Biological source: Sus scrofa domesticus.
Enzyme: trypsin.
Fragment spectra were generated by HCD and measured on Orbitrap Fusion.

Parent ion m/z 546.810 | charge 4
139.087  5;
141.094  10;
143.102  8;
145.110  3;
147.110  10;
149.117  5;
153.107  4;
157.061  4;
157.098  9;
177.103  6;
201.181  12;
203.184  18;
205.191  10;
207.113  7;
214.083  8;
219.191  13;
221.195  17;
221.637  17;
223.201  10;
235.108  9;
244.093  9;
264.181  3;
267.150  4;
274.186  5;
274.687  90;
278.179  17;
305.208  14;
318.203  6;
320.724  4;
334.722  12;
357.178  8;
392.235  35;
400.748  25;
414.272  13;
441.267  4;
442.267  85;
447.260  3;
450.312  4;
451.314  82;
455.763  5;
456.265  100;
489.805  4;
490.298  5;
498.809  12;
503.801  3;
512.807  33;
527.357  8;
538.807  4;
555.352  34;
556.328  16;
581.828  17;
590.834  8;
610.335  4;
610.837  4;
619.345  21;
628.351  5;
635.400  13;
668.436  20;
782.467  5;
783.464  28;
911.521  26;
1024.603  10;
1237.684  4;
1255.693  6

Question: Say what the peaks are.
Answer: 456.265 -> b(5)++, 274.687 -> y(2)++, 442.267 -> b(1), 451.314 -> y(1), 392.235 -> b(4)++, 555.352 -> b(2), 512.807 -> b(6)++, 783.464 -> b(4), 911.521 -> b(5), 619.345 -> b(9)-H2O++, 668.436 -> b(3), 278.179 -> b(2)++, 221.637 -> b(1)++, 556.328 -> b(7)++, 635.400 -> y(3), 414.272 -> a(1), 334.722 -> b(3)++, 1024.603 -> b(6), 244.093 -> internal DQ, 235.108 -> internal FS, 357.178 -> internal IDQ, 590.834 -> b(8)-H2O++, 527.357 -> a(2), 207.113 -> internal FS-CO, 1255.693 -> b(9), 318.203 -> y(3)++, 628.351 -> b(9)++, 782.467 -> y(4), 1237.684 -> b(9)-H2O, 447.260 -> b(5)-H2O++, 503.801 -> b(6)-H2O++

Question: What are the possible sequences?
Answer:
1. (+304.21)-HIIDQLSSGFFSPK(+304.21), 0.99

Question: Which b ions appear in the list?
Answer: b1, b2, b3, b4, b5, b6, b7 and b9.

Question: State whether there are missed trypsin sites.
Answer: None present.